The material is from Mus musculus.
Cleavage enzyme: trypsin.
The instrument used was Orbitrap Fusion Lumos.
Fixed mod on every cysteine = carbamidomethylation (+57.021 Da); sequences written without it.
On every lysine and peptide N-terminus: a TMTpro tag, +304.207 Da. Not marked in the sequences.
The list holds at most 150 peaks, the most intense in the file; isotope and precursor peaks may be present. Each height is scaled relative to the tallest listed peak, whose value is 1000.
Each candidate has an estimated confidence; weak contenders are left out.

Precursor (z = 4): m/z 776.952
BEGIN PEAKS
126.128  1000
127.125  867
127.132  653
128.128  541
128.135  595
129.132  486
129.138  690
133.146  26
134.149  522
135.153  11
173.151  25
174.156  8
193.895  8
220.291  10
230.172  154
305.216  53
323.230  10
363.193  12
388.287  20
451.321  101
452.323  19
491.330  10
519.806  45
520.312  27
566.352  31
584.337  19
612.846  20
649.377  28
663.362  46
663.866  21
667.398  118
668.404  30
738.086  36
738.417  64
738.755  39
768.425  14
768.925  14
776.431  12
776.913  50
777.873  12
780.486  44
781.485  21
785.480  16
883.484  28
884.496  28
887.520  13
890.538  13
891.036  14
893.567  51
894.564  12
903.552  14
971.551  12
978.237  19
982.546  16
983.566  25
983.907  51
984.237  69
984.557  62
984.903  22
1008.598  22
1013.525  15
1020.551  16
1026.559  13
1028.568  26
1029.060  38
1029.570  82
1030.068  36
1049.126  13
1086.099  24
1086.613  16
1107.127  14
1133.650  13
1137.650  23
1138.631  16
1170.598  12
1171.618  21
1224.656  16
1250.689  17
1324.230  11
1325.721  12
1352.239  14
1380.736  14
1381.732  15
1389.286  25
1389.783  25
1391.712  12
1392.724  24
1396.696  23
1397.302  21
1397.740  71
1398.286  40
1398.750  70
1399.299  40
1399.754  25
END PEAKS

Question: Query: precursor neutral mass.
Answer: The calculation (m/z − 1.00728) × 4 returns 3103.779 Da.

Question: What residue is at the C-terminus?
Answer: Lysine [K].

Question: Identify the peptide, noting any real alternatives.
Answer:
1. GKEDEGTPIKEDIITDK, probability 0.99

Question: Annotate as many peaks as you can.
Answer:
m/z 126.128: tag reporter
m/z 127.125: tag reporter
m/z 127.132: tag reporter
m/z 128.128: tag reporter
m/z 128.135: tag reporter
m/z 129.132: tag reporter
m/z 129.138: tag reporter
m/z 133.146: tag reporter
m/z 134.149: tag reporter
m/z 135.153: tag reporter
m/z 305.216: whole tag
m/z 451.321: y1
m/z 452.323: y1 13C
m/z 519.806: b4++
m/z 520.312: b4++ 13C
m/z 566.352: y2
m/z 584.337: b5++
m/z 612.846: b6++
m/z 649.377: y3-H2O
m/z 663.362: b7++
m/z 663.866: b7++ 13C
m/z 667.398: y3
m/z 668.404: y3 13C
m/z 738.086: b12+++
m/z 738.417: b12+++ 13C
m/z 738.755: b12+++ 13C2
m/z 768.425: b9++
m/z 768.925: b9++ 13C
m/z 780.486: y4
m/z 781.485: y4 13C
m/z 785.480: y8++
m/z 887.520: internal-PIKED
m/z 890.538: y10++
m/z 891.036: y10++ 13C
m/z 893.567: y5
m/z 894.564: y5 13C
m/z 1008.598: y6
m/z 1049.126: b11++
m/z 1137.650: y7
m/z 1224.656: b6
m/z 1325.721: b7

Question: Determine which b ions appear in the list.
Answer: b4, b5, b6, b7, b9, b11 and b12.

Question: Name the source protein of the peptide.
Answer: Sodium channel protein type 2 subunit alpha (Scn2a, B1AWN6), residues 1938 to 1954.